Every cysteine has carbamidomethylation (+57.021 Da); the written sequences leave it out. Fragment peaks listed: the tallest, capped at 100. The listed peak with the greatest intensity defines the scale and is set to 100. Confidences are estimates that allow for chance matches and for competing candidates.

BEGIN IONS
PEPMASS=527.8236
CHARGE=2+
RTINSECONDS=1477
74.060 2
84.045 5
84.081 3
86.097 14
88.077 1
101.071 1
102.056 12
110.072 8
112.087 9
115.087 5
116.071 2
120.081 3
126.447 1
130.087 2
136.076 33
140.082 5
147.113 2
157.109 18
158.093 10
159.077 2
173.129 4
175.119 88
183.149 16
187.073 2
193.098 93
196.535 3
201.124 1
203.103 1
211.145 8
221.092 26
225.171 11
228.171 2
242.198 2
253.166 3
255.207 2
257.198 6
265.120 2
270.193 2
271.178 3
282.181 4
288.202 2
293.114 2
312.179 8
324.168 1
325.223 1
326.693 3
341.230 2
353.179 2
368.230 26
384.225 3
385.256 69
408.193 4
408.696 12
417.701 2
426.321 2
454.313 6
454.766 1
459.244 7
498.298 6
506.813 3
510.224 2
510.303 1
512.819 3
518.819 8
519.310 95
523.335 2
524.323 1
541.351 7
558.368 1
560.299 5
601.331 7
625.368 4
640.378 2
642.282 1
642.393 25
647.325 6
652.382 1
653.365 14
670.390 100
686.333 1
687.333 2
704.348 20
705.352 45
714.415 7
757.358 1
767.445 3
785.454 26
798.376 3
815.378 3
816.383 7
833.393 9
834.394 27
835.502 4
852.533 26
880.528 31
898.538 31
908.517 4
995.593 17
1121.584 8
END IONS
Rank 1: RIALSEPLR
Reliability: 99%
PTMs: none
Elemental formula: C46H83N15O13
Share of listed intensity explained: 61%
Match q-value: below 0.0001
From protein: Glucose-methanol-choline oxidoreductase N-terminal domain-containing protein (SMACR_00180, A0A8S9A8V0)
Location: 512-520
Labelled peaks: 84.045 (Imm-E-H2O), 86.097 (Imm-L/I), 102.056 (Imm-E), 112.087 (Imm-R-NH3), 157.109 (y1-H2O), 158.093 (y1-NH3), 173.129 (internal-LS-CO), 175.119 (y1), 183.149 (internal-PL-CO), 201.124 (internal-LS), 211.145 (internal-PL), 242.198 (a2), 253.166 (b2-NH3), 270.193 (b2), 271.178 (b5++), 288.202 (y2), 326.693 (b6-H2O++), 341.230 (b3), 368.230 (y3-NH3), 384.225 (b7++), 385.256 (y3), 426.321 (a4), 454.313 (b4), 518.819 (parent-H2O++), 519.310 (parent-NH3++), 523.335 (b5-H2O), 524.323 (b5-NH3), 541.351 (b5), 601.331 (y5), 642.393 (a6), 652.382 (b6-H2O), 653.365 (b6-NH3), 670.390 (b6), 714.415 (y6), 767.445 (b7), 785.454 (y7), 852.533 (a8), 880.528 (b8), 898.538 (y8)

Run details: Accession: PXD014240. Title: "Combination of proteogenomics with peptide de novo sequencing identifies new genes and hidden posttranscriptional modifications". The sample comes from Sordaria macrospora. Recorded for this sample: strain: R19027 (wild type); genotype: wild type; genome: PRJNA391581; material: mycelium; time: 7 days; medium: BMM liquid medium; method: trypsin digestion, pH 8. Proteolytic enzyme: trypsin.